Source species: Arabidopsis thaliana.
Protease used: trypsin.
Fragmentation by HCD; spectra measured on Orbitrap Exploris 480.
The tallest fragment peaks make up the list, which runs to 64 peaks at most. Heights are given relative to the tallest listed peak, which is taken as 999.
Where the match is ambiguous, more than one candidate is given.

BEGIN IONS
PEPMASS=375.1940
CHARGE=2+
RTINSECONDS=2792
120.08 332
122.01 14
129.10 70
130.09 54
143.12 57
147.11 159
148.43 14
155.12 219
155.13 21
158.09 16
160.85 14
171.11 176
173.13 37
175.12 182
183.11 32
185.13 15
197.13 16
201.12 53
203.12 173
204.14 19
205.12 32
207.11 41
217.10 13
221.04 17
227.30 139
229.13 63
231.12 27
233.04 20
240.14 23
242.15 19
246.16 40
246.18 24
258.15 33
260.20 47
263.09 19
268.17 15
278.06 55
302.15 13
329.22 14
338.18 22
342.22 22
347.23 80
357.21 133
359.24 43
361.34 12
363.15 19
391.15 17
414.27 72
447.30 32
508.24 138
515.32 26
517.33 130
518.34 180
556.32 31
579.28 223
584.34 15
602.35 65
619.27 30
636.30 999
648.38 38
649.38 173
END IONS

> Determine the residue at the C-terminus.
Arginine (R)

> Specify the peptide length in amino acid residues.
Peptide length = 7 residues.

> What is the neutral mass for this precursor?
That works out to 748.373 Da: (m/z − 1.00728) × 2.

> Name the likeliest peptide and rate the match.
IGAC[+45.9877]IAR
Conf.: firm, 99%

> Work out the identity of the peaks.
* 175.12 = y(1)+
* 246.16 = y(2)+
* 359.24 = y(3)+
* 508.24 = y(4)+
* 579.28 = y(5)+
* 636.30 = y(6)+
* 171.11 = b(2)+
* 242.15 = b(3)+
* 391.15 = b(4)+
* 158.09 = y(1)-NH3+
* 229.13 = y(2)-NH3+
* 342.22 = y(3)-NH3+
* 619.27 = y(6)-NH3+
* 143.12 = a(2)+
* 363.15 = a(4)+
* 185.13 = int. IA
* 221.04 = int. AC[+45.9877]
* 263.09 = int. C[+45.9877]I
* 278.06 = int. GAC[+45.9877]

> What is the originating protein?
Dentin sialophosphoprotein-like protein (T5N23_120, Q9M1S4), residues 521 to 527 (shared; other genes: 2).